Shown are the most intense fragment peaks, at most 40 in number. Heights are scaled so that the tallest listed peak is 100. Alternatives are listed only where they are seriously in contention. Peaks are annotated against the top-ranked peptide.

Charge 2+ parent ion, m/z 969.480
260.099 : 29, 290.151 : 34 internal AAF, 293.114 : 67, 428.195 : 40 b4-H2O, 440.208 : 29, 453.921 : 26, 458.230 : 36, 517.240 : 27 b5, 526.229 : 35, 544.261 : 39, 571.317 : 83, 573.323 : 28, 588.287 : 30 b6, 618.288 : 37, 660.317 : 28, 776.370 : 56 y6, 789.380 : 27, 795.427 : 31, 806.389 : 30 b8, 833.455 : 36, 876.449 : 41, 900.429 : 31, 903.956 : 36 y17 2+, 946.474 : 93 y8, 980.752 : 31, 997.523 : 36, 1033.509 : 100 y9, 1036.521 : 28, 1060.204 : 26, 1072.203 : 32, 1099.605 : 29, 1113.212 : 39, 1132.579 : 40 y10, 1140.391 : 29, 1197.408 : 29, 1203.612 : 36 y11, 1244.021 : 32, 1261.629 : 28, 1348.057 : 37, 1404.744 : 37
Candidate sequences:
* MQSVAAFAVSAVASQWER: secure
Mods: none
Calculated monoisotopic mass: 1936.9465 Da
Matched intensity: 34%
Backbone bonds with an ion: 8 of 17
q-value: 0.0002

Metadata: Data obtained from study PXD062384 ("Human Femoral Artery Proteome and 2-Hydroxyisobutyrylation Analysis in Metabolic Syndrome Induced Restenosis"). The sample was obtained from Homo sapiens. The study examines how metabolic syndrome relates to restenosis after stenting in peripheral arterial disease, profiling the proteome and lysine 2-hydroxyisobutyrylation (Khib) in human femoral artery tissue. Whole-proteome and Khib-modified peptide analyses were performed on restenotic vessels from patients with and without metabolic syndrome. Peptides were produced with trypsin as the protease. Measurements were performed with timsTOF Pro as the instrument. Fragment m/z values are singly charged equivalents where a charge could be assigned, and as recorded otherwise.